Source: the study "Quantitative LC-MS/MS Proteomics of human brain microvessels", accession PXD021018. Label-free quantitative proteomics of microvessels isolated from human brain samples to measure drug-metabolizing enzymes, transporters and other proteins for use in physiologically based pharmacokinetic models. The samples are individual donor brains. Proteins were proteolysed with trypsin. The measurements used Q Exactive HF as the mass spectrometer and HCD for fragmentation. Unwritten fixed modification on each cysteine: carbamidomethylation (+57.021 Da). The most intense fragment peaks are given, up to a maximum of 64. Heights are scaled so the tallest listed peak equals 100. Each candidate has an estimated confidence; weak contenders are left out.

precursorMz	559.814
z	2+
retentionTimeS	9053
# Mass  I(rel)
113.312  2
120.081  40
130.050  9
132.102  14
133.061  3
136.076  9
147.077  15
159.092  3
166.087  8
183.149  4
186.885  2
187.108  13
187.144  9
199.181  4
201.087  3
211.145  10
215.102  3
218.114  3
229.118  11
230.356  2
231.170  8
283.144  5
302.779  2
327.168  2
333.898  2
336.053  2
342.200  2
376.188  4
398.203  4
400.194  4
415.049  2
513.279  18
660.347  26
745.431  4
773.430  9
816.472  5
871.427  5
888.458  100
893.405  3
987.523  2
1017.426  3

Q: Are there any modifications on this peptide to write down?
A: No, nothing to report.

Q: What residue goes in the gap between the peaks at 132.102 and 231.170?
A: Gap: 99.068 | Match: valine (V) | Residue mass: 99.068

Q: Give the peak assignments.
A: y1 +L 132.102, y2 +V 231.170, b3 +RNE 400.194, b4 +L 513.279, b5 +F 660.347, b6 +L 773.430, b7 +D 888.458, b8 +V 987.523, b7-NH3 871.427, a6 745.431, internal DV-CO 187.108, internal DV 215.102, internal LD 229.118, internal FLD 376.188, imm. F 120.081

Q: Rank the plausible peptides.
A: RNELFLDVL 0.99

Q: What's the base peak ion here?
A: It is b7 at m/z 888.458: the first 7 residues (RNELFLD), charge 1+.

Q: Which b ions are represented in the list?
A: b3, b4, b5, b6, b7 and b8.